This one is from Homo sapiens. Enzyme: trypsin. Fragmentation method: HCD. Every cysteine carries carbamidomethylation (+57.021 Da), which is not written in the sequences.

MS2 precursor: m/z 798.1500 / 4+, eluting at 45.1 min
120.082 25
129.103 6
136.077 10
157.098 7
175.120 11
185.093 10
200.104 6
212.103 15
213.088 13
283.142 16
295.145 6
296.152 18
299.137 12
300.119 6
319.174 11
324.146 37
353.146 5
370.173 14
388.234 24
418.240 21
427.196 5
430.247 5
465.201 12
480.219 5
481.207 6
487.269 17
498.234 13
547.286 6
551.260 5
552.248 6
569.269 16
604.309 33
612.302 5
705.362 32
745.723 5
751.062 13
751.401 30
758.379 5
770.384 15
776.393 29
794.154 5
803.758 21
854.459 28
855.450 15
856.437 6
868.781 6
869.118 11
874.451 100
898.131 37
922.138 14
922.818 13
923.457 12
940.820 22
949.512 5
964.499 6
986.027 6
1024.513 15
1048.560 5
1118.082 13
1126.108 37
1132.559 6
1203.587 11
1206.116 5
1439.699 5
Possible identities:
1. SPNAGAAPDSAPGQAAVASAYQRFEPRAYLR (good)
PTMs: none
Calculated monoisotopic mass: 3188.5752 Da
Precursor error: -1.3 ppm
Protein's organism: Homo sapiens
Precursor neutral mass: 3188.571 Da
Order taken from the database: P8-D9, S10-A11, P12-A15, A16-E25, P26-L30
Ion assignments:
120.082 25 imm. F
129.103 6 none
136.077 10 imm. Y
157.098 7 a2+
175.120 11 y1+
185.093 10 b2+
200.104 6 QA internal
212.103 15 PN internal
213.088 13 PD internal
283.142 16 PNA internal
295.145 6 none
296.152 18 none
299.137 12 b3+
300.119 6 PDS internal
319.174 11 none
324.146 37 none
353.146 5 b4-NH3+
370.173 14 b4+
388.234 24 y6++
418.240 21 none
427.196 5 b5+
430.247 5 none
465.201 12 none
480.219 5 b6-H2O+
481.207 6 b6-NH3+
487.269 17 none
498.234 13 b6+
547.286 6 none
551.260 5 b7-H2O+
552.248 6 b7-NH3+
569.269 16 b7+
604.309 33 none
612.302 5 none
705.362 32 none
745.723 5 none
751.062 13 y20+++
751.401 30 y20+++ 13C
758.379 5 none
770.384 15 none
776.393 29 y30++++
794.154 5 none
803.758 21 y22+++
854.459 28 none
855.450 15 y14-H2O++
856.437 6 none
868.781 6 none
869.118 11 none
874.451 100 y24+++
898.131 37 y25+++
922.138 14 none
922.818 13 none
923.457 12 none
940.820 22 y27+++
949.512 5 y16++
964.499 6 y28+++
986.027 6 none
1024.513 15 none
1048.560 5 none
1118.082 13 none
1126.108 37 y20++
1132.559 6 none
1203.587 11 none
1206.116 5 none
1439.699 5 none